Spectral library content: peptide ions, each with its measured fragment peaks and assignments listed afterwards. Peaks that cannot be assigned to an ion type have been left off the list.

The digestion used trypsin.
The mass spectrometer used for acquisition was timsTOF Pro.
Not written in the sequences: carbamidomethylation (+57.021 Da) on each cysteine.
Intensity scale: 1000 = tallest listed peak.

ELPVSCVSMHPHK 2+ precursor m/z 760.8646
381.22(158) y3,498.23(151) y8++,639.80(1000) y11++,736.35(123) y6,752.36(91) parent-NH3++,835.42(143) y7,1082.47(278) y9,1181.55(69) y10,1278.59(123) y11
Est. probability: 99%